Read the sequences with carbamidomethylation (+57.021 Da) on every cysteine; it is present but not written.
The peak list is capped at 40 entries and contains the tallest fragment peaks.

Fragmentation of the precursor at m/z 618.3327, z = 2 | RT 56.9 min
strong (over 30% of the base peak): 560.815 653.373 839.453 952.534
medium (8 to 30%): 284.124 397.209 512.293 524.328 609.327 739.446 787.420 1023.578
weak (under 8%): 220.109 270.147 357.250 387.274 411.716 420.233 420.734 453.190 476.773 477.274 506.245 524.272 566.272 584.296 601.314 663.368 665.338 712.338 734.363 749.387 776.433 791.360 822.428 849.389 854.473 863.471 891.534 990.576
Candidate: DPALWEHVLR
Probability: 99%
Mods: none
Theoretical neutral mass: 1234.6459 Da
Share of listed intensity explained: 77%
Bonds covered: 7 of 9
Peak identities:
284.124,b3
387.274,y3
397.209,b4
411.716,y6-NH3 2+
420.233,y6 2+
453.190,internal-WEH
476.773,y7 2+
512.293,y8 2+
524.328,y4
560.815,y9 2+
566.272,internal-LWEH
609.327,parent-H2O 2+
653.373,y5
712.338,b6
734.363,internal-PALWEH
822.428,y6-NH3
839.453,y6
849.389,b7
952.534,y7
1023.578,y8

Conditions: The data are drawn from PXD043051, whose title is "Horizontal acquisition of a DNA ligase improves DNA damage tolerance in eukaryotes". Biological source: Adineta vaga. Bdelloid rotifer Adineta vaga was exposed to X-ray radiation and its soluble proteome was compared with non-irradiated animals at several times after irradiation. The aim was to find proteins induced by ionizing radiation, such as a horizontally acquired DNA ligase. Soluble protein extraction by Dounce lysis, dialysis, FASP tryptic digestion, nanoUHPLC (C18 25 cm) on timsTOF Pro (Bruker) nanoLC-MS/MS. Experimental condition: material: whole animal soluble protein extract. Protease for the digest: trypsin. The instrument was timsTOF Pro.